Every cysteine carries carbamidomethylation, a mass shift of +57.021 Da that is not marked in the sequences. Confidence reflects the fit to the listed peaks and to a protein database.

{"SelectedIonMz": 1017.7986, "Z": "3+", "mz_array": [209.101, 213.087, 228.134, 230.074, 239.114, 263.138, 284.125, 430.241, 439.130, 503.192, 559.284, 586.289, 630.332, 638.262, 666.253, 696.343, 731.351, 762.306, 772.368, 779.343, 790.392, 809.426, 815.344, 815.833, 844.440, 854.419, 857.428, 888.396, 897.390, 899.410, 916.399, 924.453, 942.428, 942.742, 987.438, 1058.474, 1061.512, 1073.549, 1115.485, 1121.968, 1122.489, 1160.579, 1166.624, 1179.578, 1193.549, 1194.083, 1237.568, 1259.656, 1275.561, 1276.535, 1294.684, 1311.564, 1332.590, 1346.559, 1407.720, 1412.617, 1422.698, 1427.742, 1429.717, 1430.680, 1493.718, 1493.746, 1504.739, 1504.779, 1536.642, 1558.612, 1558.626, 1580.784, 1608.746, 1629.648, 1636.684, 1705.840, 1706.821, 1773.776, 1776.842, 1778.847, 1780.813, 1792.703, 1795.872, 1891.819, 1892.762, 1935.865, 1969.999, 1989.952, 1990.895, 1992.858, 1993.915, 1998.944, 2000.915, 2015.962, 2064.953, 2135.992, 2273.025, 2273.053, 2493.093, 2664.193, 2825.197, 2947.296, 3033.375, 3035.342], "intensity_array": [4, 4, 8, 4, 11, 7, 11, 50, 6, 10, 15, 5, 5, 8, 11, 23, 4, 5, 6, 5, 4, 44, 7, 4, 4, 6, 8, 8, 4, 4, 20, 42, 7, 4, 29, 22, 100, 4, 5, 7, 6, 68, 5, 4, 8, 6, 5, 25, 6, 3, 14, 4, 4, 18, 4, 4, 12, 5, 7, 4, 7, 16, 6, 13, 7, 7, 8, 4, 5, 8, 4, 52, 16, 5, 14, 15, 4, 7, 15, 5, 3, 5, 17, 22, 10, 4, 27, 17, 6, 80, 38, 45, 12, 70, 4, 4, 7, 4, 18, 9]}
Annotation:
| m/z | ion |
|---|---|
| 430.241 | y_4 |
| 559.284 | y_5 |
| 696.343 | y_6 |
| 809.426 | y_7 |
| 924.453 | y_8 |
| 1061.512 | y_9 |
| 1160.579 | y_10 |
| 1259.656 | y_11 |
| 630.332 | y_11++ |
| 1422.698 | y_12 |
| 1493.746 | y_13 |
| 1705.840 | y_15 |
| 1776.842 | y_16 |
| 1993.915 | y_18 |
| 2064.953 | y_19 |
| 2135.992 | y_20 |
| 2273.053 | y_21 |
| 1193.549 | y_22++ |
| 2664.193 | y_24 |
| 1412.617 | y_25++ |
| 228.134 | b_2 |
| 503.192 | b_4 |
| 666.253 | b_5 |
| 779.343 | b_6 |
| 916.399 | b_7 |
| 987.438 | b_8 |
| 1058.474 | b_9 |
| 1115.485 | b_10 |
| 638.262 | b_11++ |
| 1346.559 | b_12 |
| 1558.626 | b_14 |
| 815.344 | b_15++ |
| 1891.819 | b_17 |
| 1990.895 | b_18 |
| 1121.968 | b_20++ |
| 2493.093 | b_22 |
| 1311.564 | b_23++ |
| 762.306 | b_6-NH3 |
| 213.087 | int. PD |
| 263.138 | int. YV |
| 284.125 | int. APD |
| 439.130 | int. CDY |
Suggested sequence: NICDYLHAAGCAPDAYVVHDLHEPSAR (prob. 99%)
Modifications: only the fixed ones | Formula: C131H195N39O42S2 | Calculated monoisotopic mass: 3050.3763 Da | Cleavages seen: 21 of 26 | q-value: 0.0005 | Source protein: Alanine dehydrogenase (SRIMR7_37745, A0ABY3ZEW4) | Taxon: Streptomyces rimosus | Observed mass: 3050.374 Da | Order not shown by the fragments: N1-I2, P13-D14, P24-R27

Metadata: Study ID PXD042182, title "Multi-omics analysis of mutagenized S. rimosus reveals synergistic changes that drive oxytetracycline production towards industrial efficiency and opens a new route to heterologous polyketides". Sample: Streptomyces rimosus subsp. rimosus. Experimental condition: material: cells. Proteins were cut into peptides with trypsin. MS instrument: Q Exactive HF. Fragment peaks have been charge-reduced to 1+ wherever their charge could be determined.